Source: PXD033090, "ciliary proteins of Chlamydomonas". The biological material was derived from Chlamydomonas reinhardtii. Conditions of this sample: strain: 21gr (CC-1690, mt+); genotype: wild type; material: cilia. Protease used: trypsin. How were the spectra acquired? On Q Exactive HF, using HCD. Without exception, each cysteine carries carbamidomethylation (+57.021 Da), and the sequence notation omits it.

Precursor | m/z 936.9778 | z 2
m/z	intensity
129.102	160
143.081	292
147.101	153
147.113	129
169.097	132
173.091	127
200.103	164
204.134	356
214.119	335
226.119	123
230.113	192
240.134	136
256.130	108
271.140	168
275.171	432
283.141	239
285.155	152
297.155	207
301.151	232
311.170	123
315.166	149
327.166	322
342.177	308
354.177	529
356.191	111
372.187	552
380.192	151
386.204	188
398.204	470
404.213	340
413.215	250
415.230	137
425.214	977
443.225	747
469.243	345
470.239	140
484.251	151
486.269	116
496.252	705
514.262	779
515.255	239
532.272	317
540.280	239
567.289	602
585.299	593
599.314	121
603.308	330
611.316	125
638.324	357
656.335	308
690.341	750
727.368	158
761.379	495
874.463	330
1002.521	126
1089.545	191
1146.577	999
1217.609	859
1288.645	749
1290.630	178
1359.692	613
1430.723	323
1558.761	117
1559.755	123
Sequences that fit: {"AAATGAAAAAGSQLASAQEAGK": "high"}
PTMs: none
Calculated monoisotopic mass: 1871.9337 Da
Mass error: +3.9 ppm
Matched intensity: 79%
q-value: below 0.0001
Protein: Uncharacterized protein (CHLRE_06g263250v5, A0A2K3DMT2)
Neutral mass: 1871.941 Da
Peaks accounted for: y1-H2O at 129.10, b2 at 143.08, y1 at 147.11, int AT at 173.09, int AQ at 200.10, y2 at 204.13, b3 at 214.12, int ATG at 230.11, int GAAA at 271.14, y3 at 275.17, int AAAA at 285.16, b4-H2O at 297.16, int AATG at 301.15, b4 at 315.17, b5-H2O at 354.18, b5 at 372.19, y4-H2O at 386.20, y4 at 404.21, a6 at 415.23, b6-H2O at 425.21, b6 at 443.23, a7 at 486.27, b7-H2O at 496.25, b7 at 514.26, y5 at 532.27, b8-H2O at 567.29, b8 at 585.30, y6 at 603.31, b9-H2O at 638.32, b9 at 656.34, y7 at 690.34, b10 at 727.37, y8 at 761.38, y9 at 874.46, y10 at 1002.52, y11 at 1089.55, y12 at 1146.58, y13 at 1217.61, y14 at 1288.65, y15 at 1359.69, y16 at 1430.72